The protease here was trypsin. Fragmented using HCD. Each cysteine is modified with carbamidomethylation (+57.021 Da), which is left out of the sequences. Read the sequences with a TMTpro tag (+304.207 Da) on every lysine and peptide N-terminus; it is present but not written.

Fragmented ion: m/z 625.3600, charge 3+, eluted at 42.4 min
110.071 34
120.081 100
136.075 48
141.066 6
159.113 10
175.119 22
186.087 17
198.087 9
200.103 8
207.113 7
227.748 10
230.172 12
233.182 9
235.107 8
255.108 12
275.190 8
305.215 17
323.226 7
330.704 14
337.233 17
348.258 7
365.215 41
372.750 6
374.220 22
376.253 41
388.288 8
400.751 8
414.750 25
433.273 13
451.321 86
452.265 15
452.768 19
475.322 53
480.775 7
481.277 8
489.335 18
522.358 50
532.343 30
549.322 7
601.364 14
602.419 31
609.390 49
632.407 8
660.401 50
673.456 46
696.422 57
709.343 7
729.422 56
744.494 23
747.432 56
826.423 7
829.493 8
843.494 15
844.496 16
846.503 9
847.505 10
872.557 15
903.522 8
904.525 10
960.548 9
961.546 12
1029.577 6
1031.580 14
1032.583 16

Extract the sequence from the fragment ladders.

Converting the precursor at m/z 625.3600 (3+) to neutral mass gives 1873.058 Da.

We read the y series from the C-terminus, starting from water plus a proton (19.018):
y1 451.321: +432.303 = K(+304.21)
y2 522.358: +71.037 = A
y3 609.390: +87.032 = S
y4 696.422: +87.032 = S
y5 843.494: +147.072 = F
From: last y ion; to: whole peptide (MH+); difference: 1030.57 = a gap of unknown composition

For the b series, read from the N-terminus and start from a proton (1.007):
b1 376.253: +375.246 = A with the terminal +304.21
b2 475.322: +99.069 = V
b3 532.343: +57.021 = G
b4 660.401: +128.058 = Q
b5 747.432: +87.031 = S
b6 846.503: +99.071 = V
b7 903.522: +57.019 = G
b8 960.548: +57.026 = G
b9 1031.580: +71.032 = A

Result: AVGQSVGGAFSSAK, 1873.055 Da (calculated).

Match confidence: very strong
Peak annotations: 120.081 [imm F], 186.087 [int GQ], 207.113 [int FS-CO], 235.107 [int FS], 305.215 [whole tag], 348.258 [a1], 376.253 [b1], 451.321 [y1], 475.322 [b2], 522.358 [y2], 532.343 [b3], 609.390 [y3], 632.407 [a4], 660.401 [b4], 696.422 [y4], 729.422 [b5-H2O], 747.432 [b5], 843.494 [y5], 844.496 [y5 iso1], 846.503 [b6], 903.522 [b7], 960.548 [b8], 1031.580 [b9], 1032.583 [b9 iso1]